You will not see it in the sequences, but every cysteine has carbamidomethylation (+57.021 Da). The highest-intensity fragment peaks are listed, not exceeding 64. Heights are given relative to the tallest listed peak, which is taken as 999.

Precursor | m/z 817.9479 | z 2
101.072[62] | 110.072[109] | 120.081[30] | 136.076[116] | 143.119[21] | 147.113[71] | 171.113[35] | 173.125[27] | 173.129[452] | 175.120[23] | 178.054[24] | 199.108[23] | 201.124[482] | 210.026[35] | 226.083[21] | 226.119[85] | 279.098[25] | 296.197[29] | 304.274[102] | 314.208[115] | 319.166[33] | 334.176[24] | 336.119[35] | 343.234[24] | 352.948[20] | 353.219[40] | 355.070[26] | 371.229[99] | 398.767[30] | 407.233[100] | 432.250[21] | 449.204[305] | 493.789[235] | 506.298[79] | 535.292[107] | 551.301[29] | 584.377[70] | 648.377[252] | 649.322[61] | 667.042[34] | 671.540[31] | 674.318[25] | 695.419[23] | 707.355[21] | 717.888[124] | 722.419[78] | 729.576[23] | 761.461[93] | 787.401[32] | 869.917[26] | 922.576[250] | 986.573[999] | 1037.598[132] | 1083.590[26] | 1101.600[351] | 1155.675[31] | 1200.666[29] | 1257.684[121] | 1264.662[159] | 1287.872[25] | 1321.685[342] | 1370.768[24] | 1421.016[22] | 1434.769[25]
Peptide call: SLLGYDPQILQM(ox)LK (99%)
Modifications: oxidation on M12; Elemental formula: C74H123N17O22S; Calculated mass: 1633.8749 Da; Error: +3.9 ppm; Share of listed intensity explained: 85%; Bond coverage: 10 of 13; Protein: Fibrinogen silencer-binding protein (FSBP, O95073); Position in protein: 227-240; Protein's organism: Homo sapiens; Measured neutral mass: 1633.881 Da
Assignments: y1 (147.113), y3 (407.233), y4 (535.292), y5 (648.377), y6 (761.461), y8 (986.573), y8^2 (493.789), y9 (1101.600), y9^2 (551.301), y10 (1264.662), y11 (1321.685), y12 (1434.769), y12^2 (717.888), b2 (201.124), b3 (314.208), b4 (371.229), b6 (649.322), y5-CH4SO (584.377), y8-CH4SO (922.576), y9-CH4SO (1037.598), y10-CH4SO (1200.666), y11-CH4SO (1257.684), y12-CH4SO (1370.768), b3-H2O (296.197), b4-H2O (353.219), a2 (173.129), a4 (343.234), int(LG-CO) (143.119), int(LG) (171.113), int(PQ) (226.119), int(YD) (279.098), int(LGY) (334.176), int(GYD) (336.119), int(LGYD) (449.204), immonium Q (101.072), immonium Y (136.076)

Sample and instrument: The sample was obtained from Homo sapiens. Recorded for this sample: strain: U2OS; material: cells; method: Q Exactive HF; fraction: F5. Protein digestion was performed with trypsin. Acquired with HCD fragmentation.